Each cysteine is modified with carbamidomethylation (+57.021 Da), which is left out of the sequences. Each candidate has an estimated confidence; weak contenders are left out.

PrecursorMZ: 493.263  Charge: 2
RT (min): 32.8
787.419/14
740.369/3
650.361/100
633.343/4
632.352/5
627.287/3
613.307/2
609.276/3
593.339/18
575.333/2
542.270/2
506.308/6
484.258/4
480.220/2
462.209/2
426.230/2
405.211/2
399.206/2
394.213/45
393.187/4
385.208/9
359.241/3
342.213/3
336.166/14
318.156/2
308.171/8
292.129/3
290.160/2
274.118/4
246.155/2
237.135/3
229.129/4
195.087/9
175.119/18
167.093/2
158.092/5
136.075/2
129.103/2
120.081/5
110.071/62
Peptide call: (+42.01)-GVHGSFLAR, 0.99
Modified residues: acetylation on the N-terminus
Calculated mass: 984.5141 Da
Protein's organism: Homo sapiens
Order taken from the database: G1-V2
Interpreted peaks: 110.071 (imm H), 120.081 (imm F), 158.092 (y(1)-NH3), 167.093 (int(HG-CO)), 175.119 (y(1)), 195.087 (int(HG)), 229.129 (y(2)-NH3), 237.135 (int(VH)), 246.155 (y(2)), 274.118 (int(GSF-H2O)), 292.129 (int(GSF)), 308.171 (a(3)), 318.156 (b(3)-H2O), 336.166 (b(3)), 342.213 (y(3)-NH3), 359.241 (y(3)), 385.208 (y(7)-H2O^2+), 393.187 (b(4)), 394.213 (y(7)^2+), 405.211 (int(GSFL)), 462.209 (b(5)-H2O), 480.220 (b(5)), 484.258 (precursor-H2O^2+), 506.308 (y(4)), 575.333 (y(5)-H2O), 593.339 (y(5)), 609.276 (b(6)-H2O), 627.287 (b(6)), 632.352 (y(6)-H2O), 650.361 (y(6)), 740.369 (b(7)), 787.419 (y(7))

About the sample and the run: Sample source (organism): Homo sapiens. Digestion: trypsin. Fragmentation used: HCD.